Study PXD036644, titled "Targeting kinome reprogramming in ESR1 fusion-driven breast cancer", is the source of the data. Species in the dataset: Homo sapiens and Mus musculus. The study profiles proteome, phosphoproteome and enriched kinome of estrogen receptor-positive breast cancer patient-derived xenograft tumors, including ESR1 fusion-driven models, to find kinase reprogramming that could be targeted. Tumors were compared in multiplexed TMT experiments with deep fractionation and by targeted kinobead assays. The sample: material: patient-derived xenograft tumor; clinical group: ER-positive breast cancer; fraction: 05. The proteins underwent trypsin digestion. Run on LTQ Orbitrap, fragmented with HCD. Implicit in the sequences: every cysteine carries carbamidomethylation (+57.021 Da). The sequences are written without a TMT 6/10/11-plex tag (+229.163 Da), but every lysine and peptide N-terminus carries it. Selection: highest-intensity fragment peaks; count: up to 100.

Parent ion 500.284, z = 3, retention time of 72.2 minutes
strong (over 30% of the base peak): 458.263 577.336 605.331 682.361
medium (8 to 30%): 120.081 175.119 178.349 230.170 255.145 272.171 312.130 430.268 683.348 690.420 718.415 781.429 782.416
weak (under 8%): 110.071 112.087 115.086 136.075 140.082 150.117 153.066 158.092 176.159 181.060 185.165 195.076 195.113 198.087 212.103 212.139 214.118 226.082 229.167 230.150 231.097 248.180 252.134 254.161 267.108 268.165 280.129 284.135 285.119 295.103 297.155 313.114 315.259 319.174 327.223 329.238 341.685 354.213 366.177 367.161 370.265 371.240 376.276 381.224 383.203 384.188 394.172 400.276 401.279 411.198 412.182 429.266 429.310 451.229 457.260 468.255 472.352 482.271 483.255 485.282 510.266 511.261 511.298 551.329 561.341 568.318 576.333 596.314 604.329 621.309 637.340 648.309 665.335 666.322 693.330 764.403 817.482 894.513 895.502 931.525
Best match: PMFIVNT(-h2o)NVPR 0.90
PTMs: dehydration on T7; Elemental formula: C66[13C]4H112N17[15N]O16S; Theoretical neutral mass: 1497.8329 Da; Explained intensity: 72%; Bond coverage: 10 of 10; Observed mass: 1497.830 Da; Order not fixed by the main ion series: none
Assigned peaks: 112.087 imm R-17 | 120.081 imm F | 158.092 y1-17 | 175.119 y1 | 198.087 internal NT(-h2o) | 214.118 internal VN | 230.170 tag ion | 254.161 y2-18 | 255.145 y2-17 | 272.171 y2 | 297.155 internal VNT(-h2o) | 312.130 internal NT(-h2o)N | 327.223 b1 | 341.685 y6(2+) | 354.213 y3-17 | 371.240 y3 | 411.198 internal VNT(-h2o)N | 430.268 a2 | 458.263 b2 | 468.255 y4-17 | 485.282 y4 | 568.318 y5 | 577.336 a3 | 605.331 b3 | 665.335 y6-17 | 682.361 y6 | 690.420 a4 | 718.415 b4 | 764.403 y7-17 | 781.429 y7 | 817.482 b5 | 894.513 y8 | 931.525 b6